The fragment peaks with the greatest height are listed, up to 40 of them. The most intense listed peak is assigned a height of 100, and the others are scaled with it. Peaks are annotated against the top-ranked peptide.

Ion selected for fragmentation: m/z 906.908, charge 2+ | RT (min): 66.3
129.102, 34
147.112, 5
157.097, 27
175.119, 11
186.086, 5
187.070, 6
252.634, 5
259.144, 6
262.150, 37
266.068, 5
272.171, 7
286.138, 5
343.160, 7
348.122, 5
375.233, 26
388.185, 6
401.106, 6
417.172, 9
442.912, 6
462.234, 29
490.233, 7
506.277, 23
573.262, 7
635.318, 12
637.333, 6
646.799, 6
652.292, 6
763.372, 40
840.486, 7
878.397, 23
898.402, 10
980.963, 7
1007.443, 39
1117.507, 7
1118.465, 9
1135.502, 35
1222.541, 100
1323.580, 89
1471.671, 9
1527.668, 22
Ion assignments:
129.102  a2
157.097  b2
175.119  y1
187.070  int(EG)
262.150  y2
286.138  b3
343.160  b4
375.233  y3
462.234  a5
490.233  b5
506.277  y4
573.262  b6-H2O
635.318  y5
763.372  y6
878.397  y7
898.402  prec-NH3++
1007.443  y8
1117.507  y9-H2O
1118.465  y9-NH3
1135.502  y9
1222.541  y10
1323.580  y11
1527.668  y13
Call: GVEGFTSQEDQEMLSR - 99%
PTMs: none
Formula: C74H117N21O30S
Bonds covered: 14 of 15
Protein's organism: Homo sapiens
Residues whose order the peaks leave open: G1-V2

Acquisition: This sample is of Homo sapiens origin. Experimental condition: strain: K562; treatment: none (nuclear proteome); extract: nuclear extract, FASP digest; method: label-free, SAX fractionation; fraction: SAX pH 4. The method of fragmentation was HCD.